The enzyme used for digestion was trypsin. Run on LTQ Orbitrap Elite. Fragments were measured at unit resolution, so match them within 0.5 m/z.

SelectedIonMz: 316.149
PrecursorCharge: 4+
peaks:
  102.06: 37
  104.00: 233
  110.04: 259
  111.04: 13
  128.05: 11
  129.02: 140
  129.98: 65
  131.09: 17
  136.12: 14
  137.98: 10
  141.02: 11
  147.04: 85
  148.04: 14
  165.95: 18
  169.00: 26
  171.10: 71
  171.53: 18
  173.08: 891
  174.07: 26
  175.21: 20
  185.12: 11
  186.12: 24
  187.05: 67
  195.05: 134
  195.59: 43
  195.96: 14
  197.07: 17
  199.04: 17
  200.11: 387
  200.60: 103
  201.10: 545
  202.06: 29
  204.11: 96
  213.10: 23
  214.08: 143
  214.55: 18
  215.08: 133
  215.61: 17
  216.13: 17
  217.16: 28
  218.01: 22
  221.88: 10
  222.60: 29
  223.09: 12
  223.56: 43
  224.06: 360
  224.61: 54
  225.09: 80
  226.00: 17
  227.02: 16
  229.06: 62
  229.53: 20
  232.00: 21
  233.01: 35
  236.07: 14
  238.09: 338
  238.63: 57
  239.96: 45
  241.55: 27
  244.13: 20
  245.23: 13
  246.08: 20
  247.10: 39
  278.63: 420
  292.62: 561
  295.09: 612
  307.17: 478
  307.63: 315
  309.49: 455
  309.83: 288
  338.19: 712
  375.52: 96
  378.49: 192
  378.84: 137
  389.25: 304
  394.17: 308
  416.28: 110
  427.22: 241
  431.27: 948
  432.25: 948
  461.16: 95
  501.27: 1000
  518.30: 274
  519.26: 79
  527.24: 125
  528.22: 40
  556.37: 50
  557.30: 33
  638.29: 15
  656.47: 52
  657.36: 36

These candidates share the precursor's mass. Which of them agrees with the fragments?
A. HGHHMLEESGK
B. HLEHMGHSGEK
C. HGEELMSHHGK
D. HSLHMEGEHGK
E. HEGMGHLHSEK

It's D: HSLHMEGEHGK. Matched b and y fragment ions: 7 for A, 10 for B, 10 for C, 15 for D and 4 for E.

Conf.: very high
Marked peaks: imm. M 104.00; imm. H 110.04; y1-H2O 129.02; y1 147.04; y2-H2O 186.12; y2 204.11; b4(2+) 238.09; b3 338.19; y10(3+) 375.52; y7(2+) 394.17; b8(2+) 461.16; y5 527.24; y5 isotope 528.22